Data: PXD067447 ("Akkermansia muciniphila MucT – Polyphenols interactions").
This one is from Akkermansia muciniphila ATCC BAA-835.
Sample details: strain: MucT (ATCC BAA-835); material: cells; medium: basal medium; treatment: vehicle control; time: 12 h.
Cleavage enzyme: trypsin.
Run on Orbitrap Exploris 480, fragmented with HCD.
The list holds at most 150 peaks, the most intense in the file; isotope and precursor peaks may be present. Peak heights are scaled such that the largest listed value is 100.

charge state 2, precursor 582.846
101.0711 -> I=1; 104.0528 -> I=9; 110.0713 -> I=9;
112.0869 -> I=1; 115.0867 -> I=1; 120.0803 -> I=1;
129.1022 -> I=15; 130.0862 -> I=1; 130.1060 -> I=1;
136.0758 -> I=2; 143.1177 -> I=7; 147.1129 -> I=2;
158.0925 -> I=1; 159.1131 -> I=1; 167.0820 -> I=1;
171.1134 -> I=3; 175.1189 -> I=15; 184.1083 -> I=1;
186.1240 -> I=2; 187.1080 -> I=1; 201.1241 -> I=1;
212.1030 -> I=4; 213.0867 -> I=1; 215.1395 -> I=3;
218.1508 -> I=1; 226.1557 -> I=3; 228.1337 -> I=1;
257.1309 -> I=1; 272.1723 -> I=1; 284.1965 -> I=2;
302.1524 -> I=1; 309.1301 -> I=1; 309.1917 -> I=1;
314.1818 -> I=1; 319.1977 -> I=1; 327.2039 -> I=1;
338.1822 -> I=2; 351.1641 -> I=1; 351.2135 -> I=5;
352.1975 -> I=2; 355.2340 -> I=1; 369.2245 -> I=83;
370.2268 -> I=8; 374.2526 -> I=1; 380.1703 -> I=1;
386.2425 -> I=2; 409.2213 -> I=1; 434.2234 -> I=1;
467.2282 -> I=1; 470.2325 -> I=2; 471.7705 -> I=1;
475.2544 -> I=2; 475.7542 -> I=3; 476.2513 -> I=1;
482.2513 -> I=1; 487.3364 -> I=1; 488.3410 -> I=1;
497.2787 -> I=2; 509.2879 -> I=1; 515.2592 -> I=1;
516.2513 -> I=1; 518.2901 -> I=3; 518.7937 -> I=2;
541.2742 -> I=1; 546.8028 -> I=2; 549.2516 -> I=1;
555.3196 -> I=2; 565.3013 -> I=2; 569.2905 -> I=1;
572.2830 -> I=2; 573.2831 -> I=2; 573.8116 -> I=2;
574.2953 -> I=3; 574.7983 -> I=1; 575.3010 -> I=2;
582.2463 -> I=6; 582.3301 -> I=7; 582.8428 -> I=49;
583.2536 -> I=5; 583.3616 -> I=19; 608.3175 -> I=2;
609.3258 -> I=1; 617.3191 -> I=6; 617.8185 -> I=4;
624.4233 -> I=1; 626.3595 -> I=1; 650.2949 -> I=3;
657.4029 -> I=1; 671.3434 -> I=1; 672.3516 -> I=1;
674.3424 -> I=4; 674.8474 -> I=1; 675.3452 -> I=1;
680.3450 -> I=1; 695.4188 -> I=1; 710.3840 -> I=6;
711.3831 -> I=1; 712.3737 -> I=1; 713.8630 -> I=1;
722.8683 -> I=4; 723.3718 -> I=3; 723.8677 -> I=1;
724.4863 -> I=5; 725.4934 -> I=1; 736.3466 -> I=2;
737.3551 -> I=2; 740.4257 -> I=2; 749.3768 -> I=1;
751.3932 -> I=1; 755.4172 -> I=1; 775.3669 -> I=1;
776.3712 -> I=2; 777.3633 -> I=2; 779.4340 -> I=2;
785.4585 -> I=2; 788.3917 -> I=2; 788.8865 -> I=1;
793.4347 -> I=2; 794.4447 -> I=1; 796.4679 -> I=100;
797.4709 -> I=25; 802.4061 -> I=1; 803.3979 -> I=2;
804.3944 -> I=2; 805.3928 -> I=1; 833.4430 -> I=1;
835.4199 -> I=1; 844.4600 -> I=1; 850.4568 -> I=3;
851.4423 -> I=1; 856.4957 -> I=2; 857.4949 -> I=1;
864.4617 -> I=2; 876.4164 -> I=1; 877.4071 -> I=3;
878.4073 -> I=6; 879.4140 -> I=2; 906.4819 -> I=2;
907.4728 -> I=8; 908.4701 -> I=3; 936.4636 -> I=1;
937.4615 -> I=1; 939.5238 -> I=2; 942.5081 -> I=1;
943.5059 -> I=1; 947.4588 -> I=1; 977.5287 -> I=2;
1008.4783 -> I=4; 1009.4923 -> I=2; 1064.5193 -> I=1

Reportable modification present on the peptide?
Modifications to report: none.

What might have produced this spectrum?
AVLALRGDPPR
Confidence: 0.99

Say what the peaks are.
175.1189 [y(1)], 272.1723 [y(2)], 369.2245 [y(3)], 541.2742 [y(5)], 171.1134 [b(2)], 284.1965 [b(3)], 355.2340 [b(4)], 624.4233 [b(6)], 796.4679 [b(8)], 158.0925 [y(1)-17], 351.2135 [y(3)-18], 352.1975 [y(3)-17], 467.2282 [y(4)-17], 680.3450 [y(6)-17], 793.4347 [y(7)-17], 864.4617 [y(8)-17], 779.4340 [b(8)-17], 143.1177 [a(2)], 582.8428 [prec(2+)], 213.0867 [internal DP], 112.0869 [immonium R-17], 370.2268 [y(3) 13C], 794.4447 [y(7)-17 13C], 797.4709 [b(8) 13C]
Likely also present: GLMPNPKTGTVTDDTAK, 3+, precursor 582.63. Ions: 147.1129 [y(1)], 218.1508 [y(2)], 302.1524 [b(3)], 319.1977 [y(3)], 434.2234 [y(4)], 549.2516 [y(5)], 650.2949 [y(6)], 1008.4783 [y(10)]